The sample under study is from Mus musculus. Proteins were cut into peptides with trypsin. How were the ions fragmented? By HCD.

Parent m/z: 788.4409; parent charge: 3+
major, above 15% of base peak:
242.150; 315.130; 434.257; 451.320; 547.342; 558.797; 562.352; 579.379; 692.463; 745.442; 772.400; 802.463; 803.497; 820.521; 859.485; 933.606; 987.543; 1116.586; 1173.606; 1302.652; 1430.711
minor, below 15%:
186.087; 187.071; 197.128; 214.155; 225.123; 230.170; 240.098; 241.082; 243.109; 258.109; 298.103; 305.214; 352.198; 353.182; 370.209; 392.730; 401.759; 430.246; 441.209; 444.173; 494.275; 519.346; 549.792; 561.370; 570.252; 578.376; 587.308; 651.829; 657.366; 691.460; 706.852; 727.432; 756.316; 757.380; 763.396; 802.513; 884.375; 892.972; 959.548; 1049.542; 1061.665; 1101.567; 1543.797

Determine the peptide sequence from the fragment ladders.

Taking the precursor at m/z 788.4409 with its charge of 3+, we get a neutral mass of 2362.301 Da.

y ladder, starting at 19.018 for water plus a proton, read from the C-terminus:
y1 451.320: +432.302 = K(+304.21)
y2 579.379: +128.059 = Q
y3 692.463: +113.084 = L/I
y4 820.521: +128.058 = Q
y5 933.606: +113.085 = L/I
y6 1061.665: +128.059 = Q
Mass difference, last y ion to MH+: 1301.64 = an unread stretch

Start at 1.007 (a proton) and follow the b series from the N-terminus:
b1 434.257: +433.250 = E with the terminal +304.21
b2 547.342: +113.085 = L/I
b4 745.442: +198.100 = tentatively P + T, order unknown
b5 802.463: +57.021 = G
b6 859.485: +57.022 = G
b7 987.543: +128.058 = Q
b8 1116.586: +129.043 = E
b9 1173.606: +57.020 = G
b10 1302.652: +129.046 = E
b11 1430.711: +128.059 = Q
b12 1543.797: +113.086 = L/I

These steps get as far as [TMTpro]-EL(198.100 Da)GGQEGEQLQLQK[TMTpro], leaving the gaps open. I and L are not distinguished.

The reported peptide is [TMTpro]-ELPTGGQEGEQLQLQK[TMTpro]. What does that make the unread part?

Gap 198.100 -> PT (198.100)
Total: 2362.299 Da calculated, 2362.301 Da from the precursor.

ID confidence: very strong
Fragment matches: 451.320 (y1); 579.379 (y2); 692.463 (y3); 820.521 (y4); 933.606 (y5); 1061.665 (y6); 434.257 (b1); 547.342 (b2); 745.442 (b4); 802.463 (b5); 859.485 (b6); 987.543 (b7); 1116.586 (b8); 1173.606 (b9); 1302.652 (b10); 1430.711 (b11); 1543.797 (b12); 561.370 (y2-18); 562.352 (y2-17); 802.513 (y4-18); 803.497 (y4-17); 727.432 (b4-18); 519.346 (a2); 959.548 (a7); 186.087 (internal GQ); 187.071 (internal EG); 214.155 (internal QL-28); 240.098 (internal QE-18); 242.150 (internal QL); 243.109 (internal GGQ); 258.109 (internal QE); 315.130 (internal GQE); 370.209 (internal QLQ); 441.209 (internal PTGGQ); 444.173 (internal QEGE); 570.252 (internal PTGGQE); 305.214 (whole tag)